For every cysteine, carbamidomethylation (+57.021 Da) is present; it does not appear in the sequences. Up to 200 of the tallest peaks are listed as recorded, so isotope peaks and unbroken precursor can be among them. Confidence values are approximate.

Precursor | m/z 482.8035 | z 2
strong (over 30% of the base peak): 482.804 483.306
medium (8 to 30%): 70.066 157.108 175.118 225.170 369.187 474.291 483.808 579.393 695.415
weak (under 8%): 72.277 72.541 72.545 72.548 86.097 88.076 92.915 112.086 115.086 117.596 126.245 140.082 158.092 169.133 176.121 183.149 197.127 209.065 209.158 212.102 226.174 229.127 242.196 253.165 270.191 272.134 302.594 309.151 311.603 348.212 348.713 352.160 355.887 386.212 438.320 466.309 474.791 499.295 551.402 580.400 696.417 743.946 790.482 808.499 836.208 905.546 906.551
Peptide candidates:
* RIPVLPNR (confidence 99%)
Modified residues: none; Cleavages seen: 5 of 7; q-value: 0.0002; Organism: Nitrospira moscoviensis; Measured neutral mass: 963.592 Da; Residues the ladder does not order: P3-V4, P6-N7
Annotation:
| m/z | ion |
|---|---|
| 70.066 | immonium P |
| 86.097 | immonium L/I |
| 112.086 | immonium R-NH3 |
| 157.108 | y1-H2O |
| 158.092 | y1-NH3 |
| 169.133 | int PV-CO |
| 175.118 | y1 |
| 176.121 | y1+i |
| 197.127 | int PV |
| 212.102 | int PN |
| 242.196 | a2 |
| 253.165 | b2-NH3 |
| 270.191 | b2 |
| 272.134 | y2-NH3 |
| 348.212 | y6(2+) |
| 348.713 | y6(2+)+i |
| 369.187 | y3-NH3 |
| 386.212 | y3 |
| 466.309 | b4 |
| 474.291 | precursor-NH3(2+) |
| 474.791 | precursor-NH3(2+)+i |
| 482.804 | precursor(2+) |
| 483.306 | precursor(2+)+i |
| 483.808 | precursor(2+)+2i |
| 499.295 | y4 |
| 551.402 | a5 |
| 579.393 | b5 |
| 580.400 | b5+i |
| 695.415 | y6 |
| 696.417 | y6+i |
| 790.482 | b7 |
| 808.499 | y7 |

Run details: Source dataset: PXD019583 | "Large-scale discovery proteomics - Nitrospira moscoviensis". The biological source of the sample is Nitrospira moscoviensis. Recorded for this sample: run type: fraction series; strain: M-1; genome: NZ_CP011801.1; material: cells; medium: NOB mineral salts medium with nitrite; setting: membrane bioreactor, steady state; extract: soluble protein fraction, high pH reversed-phase fractionated; fraction: high pH fraction 7. Proteins were proteolysed with trypsin. Spectra were acquired on Q Exactive.